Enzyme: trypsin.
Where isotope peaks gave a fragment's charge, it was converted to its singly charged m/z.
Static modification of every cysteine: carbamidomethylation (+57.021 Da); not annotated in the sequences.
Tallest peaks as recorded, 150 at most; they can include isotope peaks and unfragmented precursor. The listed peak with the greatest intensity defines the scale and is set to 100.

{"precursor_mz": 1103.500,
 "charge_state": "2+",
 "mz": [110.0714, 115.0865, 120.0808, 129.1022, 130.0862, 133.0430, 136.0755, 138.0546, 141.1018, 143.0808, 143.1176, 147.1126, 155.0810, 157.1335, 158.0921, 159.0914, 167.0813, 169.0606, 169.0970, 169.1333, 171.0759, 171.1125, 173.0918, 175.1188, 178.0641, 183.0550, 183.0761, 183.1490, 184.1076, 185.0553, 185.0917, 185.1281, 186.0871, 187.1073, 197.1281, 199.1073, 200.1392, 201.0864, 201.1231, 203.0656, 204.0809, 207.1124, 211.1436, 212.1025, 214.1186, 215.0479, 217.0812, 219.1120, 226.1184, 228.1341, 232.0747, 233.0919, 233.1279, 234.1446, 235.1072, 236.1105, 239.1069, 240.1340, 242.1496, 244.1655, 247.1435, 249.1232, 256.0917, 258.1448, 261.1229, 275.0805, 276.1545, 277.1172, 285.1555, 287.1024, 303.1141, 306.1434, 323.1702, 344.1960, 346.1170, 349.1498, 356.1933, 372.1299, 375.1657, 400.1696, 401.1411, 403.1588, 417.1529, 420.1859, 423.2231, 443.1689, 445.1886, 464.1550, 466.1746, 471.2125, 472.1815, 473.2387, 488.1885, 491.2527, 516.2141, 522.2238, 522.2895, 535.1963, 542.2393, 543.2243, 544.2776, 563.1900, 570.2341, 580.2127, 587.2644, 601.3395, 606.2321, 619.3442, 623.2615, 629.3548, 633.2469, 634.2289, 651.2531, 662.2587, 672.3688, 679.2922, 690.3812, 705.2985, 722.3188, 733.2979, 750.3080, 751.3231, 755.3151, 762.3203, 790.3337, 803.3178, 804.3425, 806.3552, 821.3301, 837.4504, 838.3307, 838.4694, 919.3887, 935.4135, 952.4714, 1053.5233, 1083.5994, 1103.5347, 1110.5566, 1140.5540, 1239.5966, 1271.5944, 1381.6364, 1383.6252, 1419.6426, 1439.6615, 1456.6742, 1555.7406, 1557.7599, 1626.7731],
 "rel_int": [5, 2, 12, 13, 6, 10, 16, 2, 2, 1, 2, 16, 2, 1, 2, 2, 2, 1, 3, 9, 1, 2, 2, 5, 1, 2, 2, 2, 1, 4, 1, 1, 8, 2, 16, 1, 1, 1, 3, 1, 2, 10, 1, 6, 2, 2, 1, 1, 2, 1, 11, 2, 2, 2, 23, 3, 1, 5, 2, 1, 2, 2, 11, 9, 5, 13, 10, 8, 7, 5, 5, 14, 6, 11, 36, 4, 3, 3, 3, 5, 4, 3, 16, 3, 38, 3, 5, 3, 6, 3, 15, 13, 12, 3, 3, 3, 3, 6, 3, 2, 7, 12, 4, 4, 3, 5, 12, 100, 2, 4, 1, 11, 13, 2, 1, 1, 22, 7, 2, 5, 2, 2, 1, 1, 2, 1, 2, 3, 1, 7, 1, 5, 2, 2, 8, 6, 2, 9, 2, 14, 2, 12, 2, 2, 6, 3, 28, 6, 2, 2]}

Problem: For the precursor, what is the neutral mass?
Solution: Neutral mass = 2 × (m/z − 1.00728) = 2204.985 Da.

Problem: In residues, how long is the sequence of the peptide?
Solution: It has 20 residues.

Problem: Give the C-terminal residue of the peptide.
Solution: K, lysine.

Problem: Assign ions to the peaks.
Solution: 147.1126: y1 +K | 276.1545: y2 +E | 423.2231: y3 +F | 522.2895: y4 +V | 619.3442: y5 +P | 690.3812: y6 +A | 837.4504: y7 +F | 952.4714: y8 +D | 1053.5233: y9 +T | 1140.5540: y10 +S | 1271.5944: y11 +M | 1456.6742: y13 +GQ | 1555.7406: y14 +V | 1626.7731: y15 +A | 235.1072: b2 +YA | 306.1434: b3 +A | 466.1746: b4 +C | 580.2127: b5 +N | 651.2531: b6 +A | 129.1022: y1-18 | 130.0862: y1-17 | 258.1448: y2-18 | 672.3688: y6-18 | 1381.6364: y12-18 | 563.1900: b5-17 | 633.2469: b6-18 | 634.2289: b6-17 | 733.2979: b7-17 | 207.1124: a2 | 623.2615: a6 | 115.0865: internal-AA-28 | 141.1018: internal-AP-28 | 143.0808: internal-AA | 143.1176: internal-AV-28 | 158.0921: internal-NA-28 | 169.0970: internal-AP | 169.1333: internal-PV-28 | 171.1125: internal-AV | 186.0871: internal-NA | 197.1281: internal-PV | 204.0809: internal-AC-28 | 217.0812: internal-TD | 219.1120: internal-FA | 228.1341: internal-AVG | 232.0747: internal-AC | 247.1435: internal-VF | 249.1232: internal-FE-28 | 275.0805: internal-CN | 277.1172: internal-FE | 285.1555: internal-NAV | 303.1141: internal-AAC | 344.1960: internal-PVF | 346.1170: internal-ACN | 356.1933: internal-AVGQ | 417.1529: internal-AACN | 445.1886: internal-CNAV | 473.2387: internal-PVFE | 120.0808: F immonium | 133.0430: C(cam) immonium | 136.0755: Y immonium | 236.1105: b2 M+1

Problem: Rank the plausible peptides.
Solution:
* YAACNAVGQMSTDFAPVFEK (confidence 99%)

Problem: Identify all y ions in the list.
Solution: y1, y2, y3, y4, y5, y6, y7, y8, y9, y10, y11, y13, y14 and y15.